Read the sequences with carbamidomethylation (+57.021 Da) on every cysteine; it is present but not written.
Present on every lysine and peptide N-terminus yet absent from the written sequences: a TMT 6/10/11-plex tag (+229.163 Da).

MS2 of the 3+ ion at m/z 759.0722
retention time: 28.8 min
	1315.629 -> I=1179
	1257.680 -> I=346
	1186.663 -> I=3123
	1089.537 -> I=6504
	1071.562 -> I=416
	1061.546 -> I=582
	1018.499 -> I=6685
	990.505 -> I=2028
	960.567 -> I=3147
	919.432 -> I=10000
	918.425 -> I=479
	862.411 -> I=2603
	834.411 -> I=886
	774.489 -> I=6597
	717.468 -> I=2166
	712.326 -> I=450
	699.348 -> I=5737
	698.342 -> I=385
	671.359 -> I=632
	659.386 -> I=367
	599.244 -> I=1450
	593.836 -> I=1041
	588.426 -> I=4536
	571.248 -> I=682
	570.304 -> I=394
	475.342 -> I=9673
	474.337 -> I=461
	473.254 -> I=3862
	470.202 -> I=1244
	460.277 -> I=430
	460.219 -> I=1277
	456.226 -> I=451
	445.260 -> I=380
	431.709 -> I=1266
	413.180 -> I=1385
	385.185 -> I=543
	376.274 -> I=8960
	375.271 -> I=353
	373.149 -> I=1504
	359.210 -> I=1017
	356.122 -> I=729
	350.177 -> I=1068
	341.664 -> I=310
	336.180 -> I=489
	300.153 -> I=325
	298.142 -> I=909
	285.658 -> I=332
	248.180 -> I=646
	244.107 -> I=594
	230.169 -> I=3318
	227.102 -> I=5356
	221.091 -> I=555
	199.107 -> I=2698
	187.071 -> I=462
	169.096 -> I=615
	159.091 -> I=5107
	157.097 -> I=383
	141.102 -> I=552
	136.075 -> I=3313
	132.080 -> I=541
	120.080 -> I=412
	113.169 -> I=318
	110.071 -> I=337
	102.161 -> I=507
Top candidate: ENPEYGVAPEWGEIVK
Match probability: 0.99
Cleavages seen: 14 of 15
Observed mass: 2274.195 Da
Order not shown by the fragments: P9-E10
Ion assignments:
y1	376.274
y2	475.342
y3	588.426
y4	717.468
y5	774.489
y6	960.567
y8	1186.663
y8++	593.836
b1	359.210
b2	473.254
b3	570.304
b4	699.348
b5	862.411
b6	919.432
b7	1018.499
b8	1089.537
b10	1315.629
b2-NH3	456.226
a2	445.260
a5	834.411
a7	990.505
a8	1061.546
internal-AP-CO	141.102
internal-GV	157.097
internal-AP	169.096
internal-GE	187.071
internal-PE-CO	199.107
internal-YG	221.091
internal-PE	227.102
internal-WG	244.107
internal-GEI	300.153
internal-EWG	373.149
internal-PEW	413.180
internal-PEWG	470.202
internal-PEWGE	599.244
internal-PEWGEI	712.326
Imm-Y	136.075
Imm-W	159.091
intact tag	230.169

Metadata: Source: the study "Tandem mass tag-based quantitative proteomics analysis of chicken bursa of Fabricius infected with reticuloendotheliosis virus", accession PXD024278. Species sampled: Gallus gallus. Conditions of this sample: strain: specific-pathogen-free chicken; material: bursa of Fabricius; fraction: 5. Proteolysis: trypsin. Instrument = Q Exactive Plus; fragmentation = HCD.